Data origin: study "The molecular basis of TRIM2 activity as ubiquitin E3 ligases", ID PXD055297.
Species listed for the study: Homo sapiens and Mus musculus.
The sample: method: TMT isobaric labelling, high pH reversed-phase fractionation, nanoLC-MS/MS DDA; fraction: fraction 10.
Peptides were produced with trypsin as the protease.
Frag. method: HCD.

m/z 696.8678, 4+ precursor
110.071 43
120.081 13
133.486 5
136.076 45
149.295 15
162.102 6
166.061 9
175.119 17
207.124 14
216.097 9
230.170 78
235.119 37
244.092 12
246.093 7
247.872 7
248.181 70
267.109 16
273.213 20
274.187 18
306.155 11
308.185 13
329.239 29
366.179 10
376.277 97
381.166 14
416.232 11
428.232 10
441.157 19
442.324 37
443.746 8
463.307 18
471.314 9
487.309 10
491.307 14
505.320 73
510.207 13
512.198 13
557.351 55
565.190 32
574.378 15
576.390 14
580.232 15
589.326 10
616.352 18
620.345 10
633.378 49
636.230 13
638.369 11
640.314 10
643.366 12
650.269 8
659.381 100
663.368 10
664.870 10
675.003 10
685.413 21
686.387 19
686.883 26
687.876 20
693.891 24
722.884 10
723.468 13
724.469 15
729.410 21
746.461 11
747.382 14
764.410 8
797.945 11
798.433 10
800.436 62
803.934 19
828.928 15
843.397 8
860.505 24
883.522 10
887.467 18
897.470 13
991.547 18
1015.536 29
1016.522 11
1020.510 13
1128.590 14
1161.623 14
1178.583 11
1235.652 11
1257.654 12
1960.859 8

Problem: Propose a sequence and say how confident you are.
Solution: [+229.1629]-VLDQDSQYIVHEHMNIQEK[+229.1629], probability 0.99

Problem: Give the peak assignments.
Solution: 110.071 immonium H | 136.076 immonium Y | 216.097 SQ internal | 230.170 cleaved tag | 244.092 DQ internal | 246.093 MN internal | 267.109 HE internal | 308.185 y3-H2O^2 | 329.239 b1 | 366.179 VHE internal | 376.277 y1 | 442.324 b2 | 487.309 y2-H2O | 505.320 y2 | 557.351 b3 | 616.352 y3-NH3 | 633.378 y3 | 685.413 b4 | 746.461 y4 | 764.410 b11^2 | 800.436 b5 | 803.934 y11^2 | 828.928 b12^2 | 860.505 y5 | 887.467 b6 | 991.547 y6 | 1015.536 b7 | 1178.583 b8 | 1257.654 y8